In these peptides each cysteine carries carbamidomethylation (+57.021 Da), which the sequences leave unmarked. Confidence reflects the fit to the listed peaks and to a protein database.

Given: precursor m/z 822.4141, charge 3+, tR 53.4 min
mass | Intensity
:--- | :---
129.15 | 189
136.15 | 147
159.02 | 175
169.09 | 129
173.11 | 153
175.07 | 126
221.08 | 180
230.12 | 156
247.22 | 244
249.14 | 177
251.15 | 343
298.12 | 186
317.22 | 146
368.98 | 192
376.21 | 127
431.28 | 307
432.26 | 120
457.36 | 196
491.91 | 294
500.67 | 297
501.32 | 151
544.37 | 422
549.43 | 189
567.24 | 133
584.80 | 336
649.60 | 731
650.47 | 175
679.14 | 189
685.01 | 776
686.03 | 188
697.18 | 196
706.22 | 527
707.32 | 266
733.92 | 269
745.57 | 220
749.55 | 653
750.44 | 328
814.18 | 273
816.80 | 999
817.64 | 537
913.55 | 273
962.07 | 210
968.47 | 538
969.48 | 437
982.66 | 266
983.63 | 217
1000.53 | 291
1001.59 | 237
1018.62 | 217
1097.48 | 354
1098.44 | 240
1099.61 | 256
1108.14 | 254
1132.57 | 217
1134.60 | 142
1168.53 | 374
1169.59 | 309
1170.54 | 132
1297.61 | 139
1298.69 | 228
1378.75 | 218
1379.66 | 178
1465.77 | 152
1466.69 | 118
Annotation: 685.01 b13 2+ or y12 2+, 649.60 b12 2+ or y11 2+, 749.55 b14 2+, 968.47 y8, 544.37 y5, 1168.53 y10, 1097.48 y9, 251.15 b2, 584.80 b11 2+, 1169.59 y10 isotope, 431.28 y4, 500.67 b9 2+, 1000.53 b9, 913.55 b8, 707.32 y6, 1108.14 y20 2+, 1098.44 y9 isotope, 1001.59 b9 isotope, 457.36 b8 2+, 679.14 b18 3+, 549.43 b10 2+ or y9 2+, 159.02 y3 2+, 1465.77 y13, 136.15 immonium Y, 317.22 y3, 1297.61 y11 or b12, 175.07 y1, 432.26 y4 isotope, 1466.69 y13 isotope
Suggested sequence: LHQQHVGLSPAEAEFNYLNAAR - 99%
Mods: none
Chemical formula: C109H165N33O33
Theoretical neutral mass: 2464.2248 Da
Error: -1.7 ppm
Source protein: Tyrosine-protein phosphatase non-receptor type 4 (Ptpn4, Q9WU22)
Measured neutral mass: 2464.220 Da

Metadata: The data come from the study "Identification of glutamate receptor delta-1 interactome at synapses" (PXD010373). In terms of species, the sample is from Mus musculus. Sample details: strain: Swiss; material: brain synaptic membrane fraction; time: postnatal day 15; extract: immunoprecipitation, on-bead tryptic digest. The protease used was trypsin. Instrument: Orbitrap Fusion Lumos; fragmentation: HCD. Fragment tolerance: 0.5 m/z.